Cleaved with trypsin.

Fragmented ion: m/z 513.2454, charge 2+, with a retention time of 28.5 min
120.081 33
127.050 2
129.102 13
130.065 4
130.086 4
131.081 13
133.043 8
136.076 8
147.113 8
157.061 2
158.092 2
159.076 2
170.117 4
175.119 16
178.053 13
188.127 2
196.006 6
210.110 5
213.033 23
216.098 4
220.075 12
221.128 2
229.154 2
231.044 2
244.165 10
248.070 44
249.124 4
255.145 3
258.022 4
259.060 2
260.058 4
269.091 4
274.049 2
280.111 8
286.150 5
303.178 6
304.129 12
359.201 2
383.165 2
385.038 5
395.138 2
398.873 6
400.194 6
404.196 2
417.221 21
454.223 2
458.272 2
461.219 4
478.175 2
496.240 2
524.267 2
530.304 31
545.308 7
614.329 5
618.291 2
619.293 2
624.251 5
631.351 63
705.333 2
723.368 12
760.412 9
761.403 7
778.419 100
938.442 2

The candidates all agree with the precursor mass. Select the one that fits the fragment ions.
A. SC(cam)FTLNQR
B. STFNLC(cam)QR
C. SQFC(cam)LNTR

Chosen: A (SC(cam)FTLNQR). The counts of b and y ions that match are 9 for A, 3 for B and 3 for C.

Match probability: 0.99
Annotated peaks: 175.119 is y1; 303.178 is y2; 417.221 is y3; 530.304 is y4; 631.351 is y5; 778.419 is y6; 938.442 is y7; 248.070 is b2; 395.138 is b3; 158.092 is y1-NH3; 286.150 is y2-NH3; 400.194 is y3-NH3; 614.329 is y5-NH3; 760.412 is y6-H2O; 461.219 is y7-NH3++; 478.175 is b4-H2O; 220.075 is a2; 221.128 is int FT-CO; 249.124 is int FT; 120.081 is immonium F; 133.043 is immonium C(cam)